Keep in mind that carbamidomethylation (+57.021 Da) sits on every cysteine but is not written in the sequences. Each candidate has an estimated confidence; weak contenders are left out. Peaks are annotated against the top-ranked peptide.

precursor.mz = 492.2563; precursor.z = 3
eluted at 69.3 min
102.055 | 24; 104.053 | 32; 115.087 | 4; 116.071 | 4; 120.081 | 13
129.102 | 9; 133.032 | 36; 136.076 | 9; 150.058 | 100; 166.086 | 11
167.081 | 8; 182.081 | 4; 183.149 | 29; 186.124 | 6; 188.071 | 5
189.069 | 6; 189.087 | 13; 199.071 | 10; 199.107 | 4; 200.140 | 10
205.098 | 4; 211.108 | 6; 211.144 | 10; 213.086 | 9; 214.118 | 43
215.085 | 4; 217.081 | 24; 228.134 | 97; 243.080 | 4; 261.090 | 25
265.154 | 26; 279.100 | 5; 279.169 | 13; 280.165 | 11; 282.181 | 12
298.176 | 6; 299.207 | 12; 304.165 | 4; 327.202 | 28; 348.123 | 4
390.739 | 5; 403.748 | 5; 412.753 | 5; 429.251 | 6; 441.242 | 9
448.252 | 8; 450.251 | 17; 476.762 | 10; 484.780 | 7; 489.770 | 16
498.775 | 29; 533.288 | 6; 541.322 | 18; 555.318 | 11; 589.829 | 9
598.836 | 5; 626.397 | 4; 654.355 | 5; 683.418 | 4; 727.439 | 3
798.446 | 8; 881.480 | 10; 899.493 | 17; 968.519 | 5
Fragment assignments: y1 +M 150.058; y2 +E 279.100; b6 683.418; b7 +D 798.446; b8 +T 899.493; b8++ 450.251; b9++ +P 498.775; b10++ +I 555.318; b11++ +S 598.836; y2-H2O 261.090; y3-H2O 348.123; b8-H2O 881.480; b8-H2O++ 441.242; b9-H2O++ 489.770; b11-H2O++ 589.829; b12-H2O++ 654.355; PIS-H2O internal 280.165; PIS internal 298.176; immonium E 102.055; immonium M 104.053
Hits:
1. GDKRIIDTPISEM, near certain
Molecular formula: C62H107N17O22S
Monoisotopic mass: 1473.7497 Da
Error: -1.8 ppm
Explained intensity: 38%
Backbone bonds with an ion: 7 of 12
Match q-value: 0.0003
From protein: Pyruvate dehydrogenase E1 component subunit beta, mitochondrial (PDHB, P11177)
Position in protein: 78-90
Organism: Homo sapiens

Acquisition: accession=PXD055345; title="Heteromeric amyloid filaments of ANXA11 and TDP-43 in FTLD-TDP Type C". The sample material stems from Homo sapiens. Sample details: material: prefrontal cortex, sarkosyl-insoluble filament extract; clinical group: FTLD-TDP type C; extract: sarkosyl-insoluble, chymotrypsin digest; fraction: 2. For digestion, chymotrypsin was used. Data were collected with HCD fragmentation on Q Exactive Plus.